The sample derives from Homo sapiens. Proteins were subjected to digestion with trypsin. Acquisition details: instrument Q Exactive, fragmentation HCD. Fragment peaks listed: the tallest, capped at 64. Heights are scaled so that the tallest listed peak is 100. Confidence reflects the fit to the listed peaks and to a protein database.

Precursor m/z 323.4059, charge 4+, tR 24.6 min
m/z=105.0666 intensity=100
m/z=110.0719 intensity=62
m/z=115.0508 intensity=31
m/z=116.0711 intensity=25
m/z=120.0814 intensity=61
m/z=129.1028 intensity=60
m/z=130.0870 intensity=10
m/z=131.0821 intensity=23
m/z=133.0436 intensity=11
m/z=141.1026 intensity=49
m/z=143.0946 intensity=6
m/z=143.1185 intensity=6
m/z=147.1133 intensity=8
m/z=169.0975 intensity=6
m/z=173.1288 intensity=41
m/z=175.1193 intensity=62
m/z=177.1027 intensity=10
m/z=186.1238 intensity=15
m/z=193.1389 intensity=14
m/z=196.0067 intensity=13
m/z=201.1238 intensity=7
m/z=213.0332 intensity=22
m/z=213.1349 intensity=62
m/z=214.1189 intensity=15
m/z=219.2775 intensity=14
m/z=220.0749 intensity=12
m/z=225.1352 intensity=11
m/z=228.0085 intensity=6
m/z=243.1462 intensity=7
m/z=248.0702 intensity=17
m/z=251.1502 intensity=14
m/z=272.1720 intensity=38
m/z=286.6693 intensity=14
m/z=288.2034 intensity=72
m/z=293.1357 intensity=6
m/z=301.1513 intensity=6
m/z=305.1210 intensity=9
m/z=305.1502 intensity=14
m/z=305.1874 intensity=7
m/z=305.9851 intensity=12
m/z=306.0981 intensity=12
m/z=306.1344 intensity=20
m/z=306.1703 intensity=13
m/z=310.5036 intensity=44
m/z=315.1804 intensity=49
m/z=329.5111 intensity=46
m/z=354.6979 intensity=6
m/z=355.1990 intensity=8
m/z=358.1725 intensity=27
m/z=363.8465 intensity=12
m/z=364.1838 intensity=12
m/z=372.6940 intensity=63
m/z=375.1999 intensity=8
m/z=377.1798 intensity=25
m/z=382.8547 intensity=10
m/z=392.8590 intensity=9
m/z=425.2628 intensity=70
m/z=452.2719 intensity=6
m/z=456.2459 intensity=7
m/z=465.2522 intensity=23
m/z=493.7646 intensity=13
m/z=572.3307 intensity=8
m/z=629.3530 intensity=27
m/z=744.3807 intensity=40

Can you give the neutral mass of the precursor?
The neutral mass is 1289.594 Da, from (m/z − 1.00728) × 4.

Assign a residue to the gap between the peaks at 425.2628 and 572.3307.
gap=147.0679; residue=phenylalanine (F); residue mass=147.0684

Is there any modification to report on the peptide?
Yes - carbamidomethylation on C2 and a diglycine remnant of ubiquitin on K4.

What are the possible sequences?
SC[Carbamidomethyl]GK[GG]DGFHIR (confident)

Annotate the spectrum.
288.2034 (y2+), 425.2628 (y3+), 372.6940 (y6++), 110.0719 (imm. H), 175.1193 (y1+), 213.1349 (y3++), 120.0814 (imm. F), 315.1804 (y5++), 329.5111 (y7+++), 744.3807 (y6+), 629.3530 (y5+), 358.1725 (int. K[GG]D), 248.0702 (b2+), 251.1502 (int. HI), 286.6693 (y4++), 493.7646 (y7++), 364.1838 (y6-NH3++), 220.0749 (a2+), 133.0436 (imm. C(cam)), 572.3307 (y4+)

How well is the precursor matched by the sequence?
Calculated m/z 323.4057 implies an error of +0.8 ppm.